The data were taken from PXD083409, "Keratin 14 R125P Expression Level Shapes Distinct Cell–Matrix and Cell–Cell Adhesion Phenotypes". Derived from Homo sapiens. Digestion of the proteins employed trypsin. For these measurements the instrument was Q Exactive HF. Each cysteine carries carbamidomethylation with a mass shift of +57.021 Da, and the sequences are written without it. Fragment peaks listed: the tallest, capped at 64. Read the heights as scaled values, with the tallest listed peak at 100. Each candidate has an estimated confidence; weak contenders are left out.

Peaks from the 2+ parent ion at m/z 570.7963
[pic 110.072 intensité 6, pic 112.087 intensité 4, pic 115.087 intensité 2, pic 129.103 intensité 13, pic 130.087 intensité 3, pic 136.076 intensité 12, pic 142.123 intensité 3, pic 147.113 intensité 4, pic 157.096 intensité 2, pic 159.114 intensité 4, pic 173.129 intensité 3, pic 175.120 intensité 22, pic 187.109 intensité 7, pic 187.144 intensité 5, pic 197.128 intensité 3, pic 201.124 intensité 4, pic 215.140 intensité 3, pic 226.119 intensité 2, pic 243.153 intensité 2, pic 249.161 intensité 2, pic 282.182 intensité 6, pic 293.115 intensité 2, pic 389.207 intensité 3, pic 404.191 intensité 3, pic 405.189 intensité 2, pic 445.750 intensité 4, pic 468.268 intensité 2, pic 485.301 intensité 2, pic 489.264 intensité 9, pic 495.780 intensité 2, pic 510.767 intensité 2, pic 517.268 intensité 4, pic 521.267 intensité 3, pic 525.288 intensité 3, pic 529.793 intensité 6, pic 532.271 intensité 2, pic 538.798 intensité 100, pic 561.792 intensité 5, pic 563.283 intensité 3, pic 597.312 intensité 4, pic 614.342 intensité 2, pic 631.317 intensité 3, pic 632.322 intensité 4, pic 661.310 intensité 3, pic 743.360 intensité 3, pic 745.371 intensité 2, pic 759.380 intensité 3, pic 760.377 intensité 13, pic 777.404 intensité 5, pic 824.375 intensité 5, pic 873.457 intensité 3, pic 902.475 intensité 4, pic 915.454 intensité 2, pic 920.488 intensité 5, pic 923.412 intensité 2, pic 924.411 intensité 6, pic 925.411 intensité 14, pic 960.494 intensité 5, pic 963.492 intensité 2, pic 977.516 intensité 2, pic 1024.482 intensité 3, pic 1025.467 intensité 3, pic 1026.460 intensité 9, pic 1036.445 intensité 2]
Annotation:
y1 +R	175.120
y8^2	521.267
b2 +VS	187.109
y4-NH3	532.271
y5-NH3	661.310
y6-CH4SO	777.404
y6-NH3	824.375
y8-CH4SO	977.516
y8-NH3	1024.482
y8-CH4SO^2	489.264
b3-H2O	282.182
b8-CH4SO	902.475
a2	159.114
prec-CH4SO^2	538.798
prec-H2O^2	561.792
imm R-NH3	112.087
imm Y	136.076
Shortlist:
  VSIYEAM[Oxidation]RR (confidence 0.90)
Monoisotopic mass: 1139.5757 Da
Cleavages seen: 3 of 8
Protein's organism: Homo sapiens
Order taken from the database: I3-R8